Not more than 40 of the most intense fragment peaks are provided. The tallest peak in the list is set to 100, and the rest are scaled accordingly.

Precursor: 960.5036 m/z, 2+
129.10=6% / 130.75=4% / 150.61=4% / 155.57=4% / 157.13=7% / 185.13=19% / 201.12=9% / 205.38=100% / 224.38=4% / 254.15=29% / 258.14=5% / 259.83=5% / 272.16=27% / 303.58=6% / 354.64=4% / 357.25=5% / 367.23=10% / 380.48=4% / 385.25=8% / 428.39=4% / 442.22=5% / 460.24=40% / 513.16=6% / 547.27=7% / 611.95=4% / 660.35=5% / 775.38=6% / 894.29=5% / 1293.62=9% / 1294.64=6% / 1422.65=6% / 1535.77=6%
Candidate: LASLLEENFKDLSPSEK [confident, 99%]
Mods: none | Chemical formula: C85H138N20O30 | Theoretical neutral mass: 1918.9888 Da | Precursor error: +2.0 ppm | Share of listed intensity explained: 55% | Source protein: Uncharacterized protein (PFDSM3638_02810, A0A5C0XNQ3) | Taxon: Pyrococcus furiosus | Precursor neutral mass: 1918.993 Da
Assigned peaks: 460.24 y4; 547.27 y5; 660.35 y6; 775.38 y7; 1293.62 y11; 1535.77 y13; 185.13 b2; 272.16 b3; 385.25 b4; 129.10 y1-H2O; 258.14 y2-H2O; 442.22 y4-H2O; 254.15 b3-H2O; 367.23 b4-H2O; 157.13 a2; 357.25 a4; 201.12 internal SL

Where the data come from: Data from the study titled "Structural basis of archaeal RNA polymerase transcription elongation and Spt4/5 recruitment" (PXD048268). Sampled organism(s): Pyrococcus furiosus. The sample: strain: HisOnly; material: His-tag affinity eluate from cell lysate; genotype: plasmid expressing 6xHis-tag only; treatment: pulldown bait: His-tag only (control); time: 12 hours growth; medium: half-strength SME with yeast extract, peptone, pyruvate; setting: 95 °C, anaerobic. The digestion used trypsin. Acquisition instrument: Q Exactive HF.